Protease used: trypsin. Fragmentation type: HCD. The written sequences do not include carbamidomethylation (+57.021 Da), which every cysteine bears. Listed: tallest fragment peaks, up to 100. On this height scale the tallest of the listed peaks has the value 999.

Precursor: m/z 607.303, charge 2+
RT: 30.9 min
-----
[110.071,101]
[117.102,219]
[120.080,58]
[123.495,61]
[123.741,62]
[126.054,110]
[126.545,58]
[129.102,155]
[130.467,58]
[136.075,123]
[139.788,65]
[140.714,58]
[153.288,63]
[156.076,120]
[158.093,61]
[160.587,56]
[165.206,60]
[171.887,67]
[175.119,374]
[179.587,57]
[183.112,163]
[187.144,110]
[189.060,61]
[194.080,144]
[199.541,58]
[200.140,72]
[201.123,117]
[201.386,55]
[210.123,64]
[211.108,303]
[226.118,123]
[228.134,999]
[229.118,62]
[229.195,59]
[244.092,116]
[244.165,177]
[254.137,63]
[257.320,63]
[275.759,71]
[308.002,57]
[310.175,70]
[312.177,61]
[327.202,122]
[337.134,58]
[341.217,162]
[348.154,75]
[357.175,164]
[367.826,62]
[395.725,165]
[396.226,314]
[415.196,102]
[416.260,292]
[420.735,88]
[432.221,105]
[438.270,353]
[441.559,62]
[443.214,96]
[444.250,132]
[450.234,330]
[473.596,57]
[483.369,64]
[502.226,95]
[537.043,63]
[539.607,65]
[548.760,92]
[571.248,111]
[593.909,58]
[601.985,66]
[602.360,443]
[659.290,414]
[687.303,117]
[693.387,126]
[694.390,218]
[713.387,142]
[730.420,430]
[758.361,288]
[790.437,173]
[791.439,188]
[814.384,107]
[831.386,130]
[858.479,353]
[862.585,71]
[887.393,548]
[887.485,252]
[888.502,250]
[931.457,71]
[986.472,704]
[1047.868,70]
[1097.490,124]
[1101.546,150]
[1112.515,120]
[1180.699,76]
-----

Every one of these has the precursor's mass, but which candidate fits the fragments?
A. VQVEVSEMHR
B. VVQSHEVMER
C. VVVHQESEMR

VQVEVSEMHR, candidate A. For the b and y ions, the match counts are 9 for A, 3 for B and 1 for C.

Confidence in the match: secure
Annotation: 175.12 y1 | 312.18 y2 | 443.21 y3 | 659.29 y5 | 758.36 y6 | 887.39 y7 | 986.47 y8 | 228.13 b2 | 327.20 b3 | 158.09 y1-NH3 | 548.76 y9-H2O^2+ | 210.12 b2-H2O | 211.11 b2-NH3 | 310.18 b3-NH3 | 200.14 a2 | 357.18 internal QVE | 110.07 immonium H